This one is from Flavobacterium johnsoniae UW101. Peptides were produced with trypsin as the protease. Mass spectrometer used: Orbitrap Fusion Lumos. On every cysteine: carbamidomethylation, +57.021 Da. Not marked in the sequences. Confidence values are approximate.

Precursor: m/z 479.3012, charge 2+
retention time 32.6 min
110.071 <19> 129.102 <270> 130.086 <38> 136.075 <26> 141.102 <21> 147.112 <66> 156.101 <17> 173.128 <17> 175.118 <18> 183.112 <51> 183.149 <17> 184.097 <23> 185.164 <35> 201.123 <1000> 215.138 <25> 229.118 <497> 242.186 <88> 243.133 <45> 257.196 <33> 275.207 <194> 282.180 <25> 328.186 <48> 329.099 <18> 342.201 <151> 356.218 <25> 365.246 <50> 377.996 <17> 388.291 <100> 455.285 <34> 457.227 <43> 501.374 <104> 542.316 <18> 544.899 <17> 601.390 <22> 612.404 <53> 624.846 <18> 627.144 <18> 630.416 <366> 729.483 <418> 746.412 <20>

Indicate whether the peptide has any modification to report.
No modification to report.

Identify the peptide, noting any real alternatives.
#1 DLVEIIKK (99%)

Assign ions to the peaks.
m/z 129.102: y1-H2O
m/z 130.086: y1-NH3
m/z 147.112: y1
m/z 201.123: a2
m/z 215.138: EI-CO internal
m/z 229.118: b2
m/z 242.186: IK internal
m/z 243.133: EI internal
m/z 257.196: y2-H2O
m/z 275.207: y2
m/z 328.186: b3
m/z 342.201: LVE internal
m/z 356.218: EII internal
m/z 365.246: y6²⁺
m/z 388.291: y3
m/z 455.285: LVEI internal
m/z 457.227: b4
m/z 501.374: y4
m/z 612.404: y5-H2O
m/z 630.416: y5
m/z 729.483: y6

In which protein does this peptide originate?
Heavy metal efflux pump, CzcA family (Fjoh_4482, A5FBD3), residues 646 to 653.

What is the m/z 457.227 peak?
m/z 457.227 is assigned as b4, that is, the first 4 residues (DLVE), charge 1+.